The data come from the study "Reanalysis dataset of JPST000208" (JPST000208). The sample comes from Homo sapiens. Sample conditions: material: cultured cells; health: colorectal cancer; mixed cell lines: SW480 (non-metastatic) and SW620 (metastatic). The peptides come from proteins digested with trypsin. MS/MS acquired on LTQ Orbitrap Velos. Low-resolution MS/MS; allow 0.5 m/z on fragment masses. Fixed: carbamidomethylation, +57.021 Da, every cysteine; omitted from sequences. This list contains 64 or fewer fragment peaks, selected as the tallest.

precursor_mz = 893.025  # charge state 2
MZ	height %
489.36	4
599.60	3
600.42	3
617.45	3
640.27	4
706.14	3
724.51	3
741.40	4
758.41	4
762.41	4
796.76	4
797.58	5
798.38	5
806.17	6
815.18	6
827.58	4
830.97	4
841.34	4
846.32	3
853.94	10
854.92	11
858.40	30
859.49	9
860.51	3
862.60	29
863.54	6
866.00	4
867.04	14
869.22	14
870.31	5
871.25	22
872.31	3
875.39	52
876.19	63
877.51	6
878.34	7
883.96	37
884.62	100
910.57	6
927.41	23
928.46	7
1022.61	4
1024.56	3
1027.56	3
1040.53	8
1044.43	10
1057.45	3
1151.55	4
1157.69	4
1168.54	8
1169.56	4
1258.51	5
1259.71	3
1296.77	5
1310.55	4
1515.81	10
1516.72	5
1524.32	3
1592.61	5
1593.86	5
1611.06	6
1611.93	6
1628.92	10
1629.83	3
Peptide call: RLGLSTLGELKQNLSR [high]
Molecular formula: C76H137N25O24
Backbone bonds with an ion: 10 of 15
From protein: Tumor protein D54 (TPD52L2, O43399)
Residues: 80-95
Organism: Homo sapiens
Neutral mass: 1784.035 Da
Assigned peaks: y4 (489.36) | y5 (617.45) | b7-NH3 (724.51) | b7 (741.40) | y14^2 (758.41) | b8 (798.38) | y7-NH3 (841.34) | y7 (858.40) | y7 13C (859.49) | precursor-H2O^2 (883.96) | b9 (927.41) | b9 13C (928.46) | b10-H2O (1022.61) | y9-NH3 (1027.56) | b10 (1040.53) | y9 (1044.43) | b11-NH3 (1151.55) | y10 (1157.69) | b11 (1168.54) | b11 13C (1169.56) | y11 (1258.51) | b12 (1296.77) | y14 (1515.81) | y14 13C (1516.72) | b15-NH3 (1593.86) | y15 (1628.92) | y15 13C (1629.83)